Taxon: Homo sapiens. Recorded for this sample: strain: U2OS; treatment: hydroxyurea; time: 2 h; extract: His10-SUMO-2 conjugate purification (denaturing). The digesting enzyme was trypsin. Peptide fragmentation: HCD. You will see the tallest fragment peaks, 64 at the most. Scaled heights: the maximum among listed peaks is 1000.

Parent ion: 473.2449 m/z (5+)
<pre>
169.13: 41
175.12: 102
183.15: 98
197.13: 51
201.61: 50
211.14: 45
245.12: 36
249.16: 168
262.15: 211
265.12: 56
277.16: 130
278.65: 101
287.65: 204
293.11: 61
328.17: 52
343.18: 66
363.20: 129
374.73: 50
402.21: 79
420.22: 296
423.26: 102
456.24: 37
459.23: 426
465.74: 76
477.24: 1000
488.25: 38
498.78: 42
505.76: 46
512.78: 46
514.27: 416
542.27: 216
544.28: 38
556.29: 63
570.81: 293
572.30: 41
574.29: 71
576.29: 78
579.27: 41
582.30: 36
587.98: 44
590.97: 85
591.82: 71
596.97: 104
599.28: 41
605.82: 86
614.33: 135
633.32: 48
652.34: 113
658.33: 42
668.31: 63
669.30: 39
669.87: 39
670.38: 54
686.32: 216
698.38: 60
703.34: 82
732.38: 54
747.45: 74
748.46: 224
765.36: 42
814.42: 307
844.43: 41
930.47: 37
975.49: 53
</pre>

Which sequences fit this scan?
GNRVDGSKPIWKYETGPGGTSR
Est. probability: 99%

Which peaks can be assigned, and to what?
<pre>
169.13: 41 ?
175.12: 102 y1
183.15: 98 internal PI-CO
197.13: 51 ?
201.61: 50 y4-H2O²⁺
211.14: 45 internal PI
245.12: 36 y2-NH3
249.16: 168 ?
262.15: 211 y2
265.12: 56 internal YE-CO
277.16: 130 ?
278.65: 101 y6-H2O²⁺
287.65: 204 y6²⁺
293.11: 61 internal YE
328.17: 52 b3
343.18: 66 ?
363.20: 129 y3
374.73: 50 ?
402.21: 79 y4-H2O
420.22: 296 y4
423.26: 102 ?
456.24: 37 b9²⁺
459.23: 426 y5-H2O
465.74: 76 ?
477.24: 1000 y5
488.25: 38 ?
498.78: 42 ?
505.76: 46 ?
512.78: 46 b10²⁺
514.27: 416 ?
542.27: 216 b5
544.28: 38 b14³⁺
556.29: 63 y6-H2O
570.81: 293 ?
572.30: 41 ?
574.29: 71 y6
576.29: 78 ?
579.27: 41 ?
582.30: 36 ?
587.98: 44 ?
590.97: 85 ?
591.82: 71 ?
596.97: 104 b16³⁺
599.28: 41 ?
605.82: 86 b11²⁺
614.33: 135 ?
633.32: 48 ?
652.34: 113 ?
658.33: 42 a7
668.31: 63 b7-H2O
669.30: 39 ?
669.87: 39 b12²⁺
670.38: 54 b12²⁺+i
686.32: 216 b7
698.38: 60 ?
703.34: 82 ?
732.38: 54 ?
747.45: 74 ?
748.46: 224 ?
765.36: 42 ?
814.42: 307 b8
844.43: 41 ?
930.47: 37 ?
975.49: 53 ?
</pre>

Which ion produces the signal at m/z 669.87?
The annotation at m/z 669.87 is b12²⁺, which stands for the first 12 residues (GNRVDGSKPIWK), charge 2+.